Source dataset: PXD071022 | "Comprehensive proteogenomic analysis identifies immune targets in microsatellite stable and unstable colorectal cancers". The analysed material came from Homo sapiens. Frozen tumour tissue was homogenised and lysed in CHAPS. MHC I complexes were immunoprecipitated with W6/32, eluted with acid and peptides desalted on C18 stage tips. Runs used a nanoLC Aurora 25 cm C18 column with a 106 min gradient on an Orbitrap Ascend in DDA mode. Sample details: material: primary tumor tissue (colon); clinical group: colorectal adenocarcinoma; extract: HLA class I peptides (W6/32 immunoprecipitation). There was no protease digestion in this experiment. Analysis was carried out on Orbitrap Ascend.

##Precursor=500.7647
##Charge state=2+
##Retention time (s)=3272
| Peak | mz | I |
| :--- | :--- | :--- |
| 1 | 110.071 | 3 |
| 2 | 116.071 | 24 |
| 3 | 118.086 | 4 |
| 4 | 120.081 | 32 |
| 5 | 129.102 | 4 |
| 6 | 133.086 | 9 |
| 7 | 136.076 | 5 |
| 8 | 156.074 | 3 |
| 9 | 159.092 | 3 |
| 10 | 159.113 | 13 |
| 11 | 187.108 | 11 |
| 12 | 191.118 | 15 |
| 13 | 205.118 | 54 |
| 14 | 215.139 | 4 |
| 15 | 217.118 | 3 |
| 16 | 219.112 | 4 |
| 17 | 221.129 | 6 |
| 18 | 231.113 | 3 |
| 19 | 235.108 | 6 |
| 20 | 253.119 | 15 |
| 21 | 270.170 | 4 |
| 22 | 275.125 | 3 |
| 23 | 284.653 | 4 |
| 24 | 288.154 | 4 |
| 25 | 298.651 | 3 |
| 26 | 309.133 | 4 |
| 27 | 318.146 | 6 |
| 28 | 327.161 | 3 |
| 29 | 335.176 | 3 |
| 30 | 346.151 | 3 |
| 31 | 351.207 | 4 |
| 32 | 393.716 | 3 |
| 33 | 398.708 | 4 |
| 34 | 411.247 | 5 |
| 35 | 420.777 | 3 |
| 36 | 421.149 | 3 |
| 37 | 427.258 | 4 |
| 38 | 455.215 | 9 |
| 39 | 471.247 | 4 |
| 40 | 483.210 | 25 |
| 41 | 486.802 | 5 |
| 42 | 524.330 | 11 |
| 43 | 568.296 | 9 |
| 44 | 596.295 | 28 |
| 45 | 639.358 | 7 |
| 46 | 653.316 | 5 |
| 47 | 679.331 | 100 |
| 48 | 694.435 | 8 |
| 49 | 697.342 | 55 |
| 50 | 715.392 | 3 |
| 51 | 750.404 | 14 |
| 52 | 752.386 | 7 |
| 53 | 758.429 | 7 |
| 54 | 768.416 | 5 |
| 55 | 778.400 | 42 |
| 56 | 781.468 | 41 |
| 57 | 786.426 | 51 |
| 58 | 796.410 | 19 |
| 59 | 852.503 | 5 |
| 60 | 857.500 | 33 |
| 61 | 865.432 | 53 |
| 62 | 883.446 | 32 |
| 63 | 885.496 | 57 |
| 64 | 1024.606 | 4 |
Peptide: [Gln->pyro-Glu]-QPHHITVSV (confident, 99%)
Formula: C45H69N13O13; Intensity explained: 51%; Bond coverage: 6 of 8; Protein match: Nuclear factor 1 B-type (NFIB, O00712); Residues: 165-173; Organism: Homo sapiens
Ion assignments: 118.086 [y1], 205.118 [y2], 346.151 [b3], 483.210 [b4], 596.295 [b5], 298.651 [b5++], 697.342 [b6], 796.410 [b7], 398.708 [b7++], 883.446 [b8], 187.108 [y2-H2O], 679.331 [b6-H2O], 778.400 [b7-H2O], 865.432 [b8-H2O], 455.215 [a4], 568.296 [a5], 768.416 [a7], 215.139 [IT internal], 275.125 [HH internal], 288.154 [TVS internal], 110.071 [imm H]
Another precursor seems to contribute: FASGLIHRV (2+), giving 219.112 [b2], 411.247 [y3], 524.330 [y4], 694.435 [y6], 781.468 [y7], 852.503 [y8]